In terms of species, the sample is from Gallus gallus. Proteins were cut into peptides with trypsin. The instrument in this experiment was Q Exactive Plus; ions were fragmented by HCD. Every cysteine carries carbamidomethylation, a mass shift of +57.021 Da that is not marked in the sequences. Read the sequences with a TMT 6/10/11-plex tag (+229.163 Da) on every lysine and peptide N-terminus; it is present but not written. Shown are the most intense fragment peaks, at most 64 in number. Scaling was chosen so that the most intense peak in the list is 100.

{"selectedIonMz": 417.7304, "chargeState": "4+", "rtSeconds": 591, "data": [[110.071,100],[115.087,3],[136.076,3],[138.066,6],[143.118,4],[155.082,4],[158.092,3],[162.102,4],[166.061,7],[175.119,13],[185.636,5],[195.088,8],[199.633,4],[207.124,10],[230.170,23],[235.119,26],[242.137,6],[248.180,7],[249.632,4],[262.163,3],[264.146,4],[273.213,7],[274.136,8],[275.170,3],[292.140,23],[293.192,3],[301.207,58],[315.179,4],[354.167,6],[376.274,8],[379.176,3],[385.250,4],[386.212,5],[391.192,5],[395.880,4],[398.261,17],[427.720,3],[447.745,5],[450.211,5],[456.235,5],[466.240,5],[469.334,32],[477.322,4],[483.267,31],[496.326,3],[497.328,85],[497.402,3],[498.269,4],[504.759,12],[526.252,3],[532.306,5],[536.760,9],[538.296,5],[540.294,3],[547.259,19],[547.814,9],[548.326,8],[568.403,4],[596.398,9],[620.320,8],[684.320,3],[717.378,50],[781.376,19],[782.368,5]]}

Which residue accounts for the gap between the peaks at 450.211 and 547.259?
The residue mass of proline (P) is 97.053, which matches the gap of 97.048.

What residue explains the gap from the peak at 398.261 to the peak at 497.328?
Difference 99.067, in line with valine (V) (residue mass 99.068).

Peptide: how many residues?
Peptide length = 14 residues.

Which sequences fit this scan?
APVVPGHPHPAGM[Oxidation]R
Estimated confidence: secure, 99%

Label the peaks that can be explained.
110.071 [immonium H], 497.328 [b(3)], 301.207 [b(1)], 717.378 [y(7)-CH4SO], 469.334 [a(3)], 483.267 [y(5)-CH4SO], 235.119 [internal HP], 230.170 [intact tag], 292.140 [internal PGH], 547.259 [y(5)], 781.376 [y(7)], 398.261 [b(2)], 175.119 [y(1)], 504.759 [y(10)-CH4SO 2+], 207.124 [internal HP-CO], 596.398 [b(4)], 536.760 [y(10) 2+], 195.088 [internal GH], 274.136 [y(5) 2+], 273.213 [a(1)], 242.137 [y(5)-CH4SO 2+], 391.192 [y(7) 2+], 450.211 [y(4)], 386.212 [y(4)-CH4SO], 568.403 [a(4)], 155.082 [internal PG], 315.179 [y(3)-CH4SO], 526.252 [internal PGHPH], 158.092 [y(1)-NH3], 379.176 [y(3)], 684.320 [y(6)]

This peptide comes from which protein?
DNA polymerase delta interacting protein 3 (POLDIP3, A0A8V0Y7E5), residues 233 to 246.

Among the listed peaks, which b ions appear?
b1, b2, b3 and b4.